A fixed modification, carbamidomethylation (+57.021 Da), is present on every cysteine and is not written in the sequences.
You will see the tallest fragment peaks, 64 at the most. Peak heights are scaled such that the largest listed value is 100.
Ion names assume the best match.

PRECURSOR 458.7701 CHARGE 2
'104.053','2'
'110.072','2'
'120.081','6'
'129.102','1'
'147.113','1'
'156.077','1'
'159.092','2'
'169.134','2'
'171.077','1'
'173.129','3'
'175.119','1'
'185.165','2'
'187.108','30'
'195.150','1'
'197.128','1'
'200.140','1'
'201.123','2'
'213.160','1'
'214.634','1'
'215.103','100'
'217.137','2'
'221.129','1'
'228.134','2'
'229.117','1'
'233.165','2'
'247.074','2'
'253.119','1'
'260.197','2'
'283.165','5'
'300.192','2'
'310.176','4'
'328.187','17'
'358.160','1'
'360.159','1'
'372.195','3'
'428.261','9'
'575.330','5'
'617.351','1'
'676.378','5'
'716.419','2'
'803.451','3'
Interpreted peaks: 803.451 [y7], 173.129 [a2], 201.123 [b2], 300.192 [b3], 716.419 [y6], 260.197 [y2], 129.102 [y1-H2O], 147.113 [y1], 617.351 [y5]
Putative IDs: {"LSVEEVIK": 0.85}
Elemental formula: C41H73N9O14 | Monoisotopic mass: 915.5277 Da | Share of listed intensity explained: 7% | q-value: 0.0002 | From protein: Proteasome subunit beta type-6 (PRE7, P23724) | Measured neutral mass: 915.526 Da | Termini: one end was not made by the enzyme | Residues the ladder does not order: E4-V6

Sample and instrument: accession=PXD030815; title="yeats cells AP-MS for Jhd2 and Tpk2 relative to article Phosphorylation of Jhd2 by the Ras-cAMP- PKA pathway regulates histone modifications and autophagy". Species sampled: Saccharomyces cerevisiae. Yeast grown in YPD to OD600 1.0; bead-beater lysis; anti-FLAG or IgG bead pull-down of tagged bait; on-bead reduction, alkylation, trypsin digestion; C18 desalting; nanoLC (PepMap C18, 70 min gradient) on Q Exactive HF, DDA; Proteome Discoverer search with phosphosites. Sample details: material: affinity-purified protein complexes from cell lysate; medium: YPD rich medium; time: grown to OD600 1.0; extract: anti-FLAG or IgG bead affinity purification, on-bead trypsin digest. Digest: trypsin. Instrument and fragmentation method: Q Exactive HF, HCD.